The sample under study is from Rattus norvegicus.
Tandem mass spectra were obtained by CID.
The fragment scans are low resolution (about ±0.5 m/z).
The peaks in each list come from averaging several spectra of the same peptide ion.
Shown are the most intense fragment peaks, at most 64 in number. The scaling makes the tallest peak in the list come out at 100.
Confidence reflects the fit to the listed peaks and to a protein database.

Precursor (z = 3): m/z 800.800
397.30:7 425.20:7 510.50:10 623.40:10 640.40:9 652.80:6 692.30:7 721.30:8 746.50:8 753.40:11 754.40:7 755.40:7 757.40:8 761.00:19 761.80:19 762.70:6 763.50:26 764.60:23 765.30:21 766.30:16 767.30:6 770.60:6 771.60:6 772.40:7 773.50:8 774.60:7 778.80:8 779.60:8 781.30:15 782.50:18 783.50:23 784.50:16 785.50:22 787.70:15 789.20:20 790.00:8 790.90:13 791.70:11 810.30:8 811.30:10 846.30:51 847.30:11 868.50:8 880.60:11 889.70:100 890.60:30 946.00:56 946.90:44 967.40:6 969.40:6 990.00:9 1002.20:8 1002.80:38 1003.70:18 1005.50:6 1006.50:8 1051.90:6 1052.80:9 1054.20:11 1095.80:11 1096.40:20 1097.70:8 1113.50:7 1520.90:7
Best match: LPSVLLSAVPTLLEVDLSQHLR
Chance of being right: 99%
Modified residues: none | Theoretical neutral mass: 2399.3788 Da | Intensity explained: 47% | Bond coverage: 14 of 21 | Stretches of unproven order: L1-P2, S3-V4, P10-L13, S18-Q19, H20-L21
Peaks accounted for:
ion	m/z
b4	397.30
y3	425.20
b5	510.50
b6	623.40
y5	640.40
b7-H2O	692.30
y6	753.40
y6 M+1	754.40
y13++	761.00
b8-H2O or y21+++	763.50
b8	781.30
y14++	810.30
y15++	846.30
y7	868.50
b9	880.60
y16++	889.70
y17++	946.00
y8	967.40
y18++	1002.80
y20++	1095.80
y9	1096.40
b21++	1113.50
y13	1520.90